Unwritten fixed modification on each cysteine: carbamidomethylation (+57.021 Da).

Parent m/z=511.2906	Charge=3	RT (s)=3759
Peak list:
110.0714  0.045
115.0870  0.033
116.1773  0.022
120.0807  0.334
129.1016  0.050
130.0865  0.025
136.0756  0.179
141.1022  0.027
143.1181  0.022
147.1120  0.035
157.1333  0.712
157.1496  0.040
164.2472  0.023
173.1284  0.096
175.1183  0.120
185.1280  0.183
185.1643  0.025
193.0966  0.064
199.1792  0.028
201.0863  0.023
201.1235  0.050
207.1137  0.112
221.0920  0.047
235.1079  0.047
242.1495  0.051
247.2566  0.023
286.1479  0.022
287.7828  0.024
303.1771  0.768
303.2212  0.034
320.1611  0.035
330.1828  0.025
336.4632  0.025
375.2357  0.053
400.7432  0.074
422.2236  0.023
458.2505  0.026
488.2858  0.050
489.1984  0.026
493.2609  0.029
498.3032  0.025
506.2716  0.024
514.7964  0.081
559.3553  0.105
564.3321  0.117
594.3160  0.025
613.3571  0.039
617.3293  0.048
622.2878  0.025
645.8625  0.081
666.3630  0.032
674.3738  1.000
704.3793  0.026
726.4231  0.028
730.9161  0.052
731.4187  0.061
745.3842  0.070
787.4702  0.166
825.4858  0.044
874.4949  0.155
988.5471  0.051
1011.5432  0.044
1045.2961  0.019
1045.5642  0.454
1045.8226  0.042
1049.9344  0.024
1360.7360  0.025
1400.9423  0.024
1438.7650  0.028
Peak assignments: y1 +R (175.1183), y2 +Q (303.1771), y6++ (400.7432), y7++ +D (458.2505), y8++ +L (514.7964), y9++ +V (564.3321), y10++ +Y (645.8625), y11++ +G (674.3738), y12++ +L (730.9161), b2 +AL (185.1280), b3 +G (242.1495), y2-NH3 (286.1479), y8-NH3 (1011.5432), a2 (157.1333), internal GY-CO (193.0966), internal GY (221.0920), internal GYV (320.1611), internal LDRI (498.3032), imm. Y (136.0756), y12++ M+1 (731.4187)
Interpretation: ALGYVLDRIIDQR, very high
Modified residues: none | Molecular formula: C68H114N20O20 | Share of listed intensity explained: 57% | Backbone bonds with an ion: 9 of 12 | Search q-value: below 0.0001 | Measured neutral mass: 1530.850 Da

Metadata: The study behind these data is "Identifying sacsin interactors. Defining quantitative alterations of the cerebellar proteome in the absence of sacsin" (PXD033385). Species in the dataset: Homo sapiens and Mus musculus. Digestion of the proteins employed trypsin. Fragmented by HCD.